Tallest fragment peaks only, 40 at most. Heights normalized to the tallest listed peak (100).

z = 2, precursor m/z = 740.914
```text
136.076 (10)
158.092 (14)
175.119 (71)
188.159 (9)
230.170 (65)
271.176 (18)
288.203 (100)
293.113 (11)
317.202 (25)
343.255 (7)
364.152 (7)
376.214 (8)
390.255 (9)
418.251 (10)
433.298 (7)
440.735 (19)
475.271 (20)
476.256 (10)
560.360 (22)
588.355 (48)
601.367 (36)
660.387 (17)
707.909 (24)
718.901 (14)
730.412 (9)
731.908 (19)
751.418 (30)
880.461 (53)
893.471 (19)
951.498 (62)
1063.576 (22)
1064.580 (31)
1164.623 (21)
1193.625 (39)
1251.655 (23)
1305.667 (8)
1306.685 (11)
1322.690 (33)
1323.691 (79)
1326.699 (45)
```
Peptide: [+229.1629]-STGIYEALELR, 99%
Elemental formula: C63[13C]4H110N15[15N]O21
Calculated monoisotopic mass: 1479.8136 Da
Explained intensity: 71%
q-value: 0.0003
Specificity: one end was not made by the enzyme
Peak identities: 175.119 is y1; 288.203 is y2; 601.367 is y5; 730.412 is y6; 893.471 is y7; 1063.576 is y9; 1164.623 is y10; 317.202 is b1; 418.251 is b2; 475.271 is b3; 588.355 is b4; 751.418 is b5; 880.461 is b6; 951.498 is b7; 1064.580 is b8; 1193.625 is b9; 158.092 is y1-NH3; 271.176 is y2-NH3; 390.255 is a2; 560.360 is a4; 731.908 is p-H2O²⁺; 293.113 is int YE; 364.152 is int YEA; 136.076 is imm(Y); 230.170 is intact tag

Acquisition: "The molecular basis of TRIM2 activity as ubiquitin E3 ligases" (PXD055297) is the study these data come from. Organisms in this study: Homo sapiens and Mus musculus. Sample details: method: TMT isobaric labelling, high pH reversed-phase fractionation, nanoLC-MS/MS DDA; fraction: fraction 11. Digestion protease: trypsin. The fragments were produced by HCD.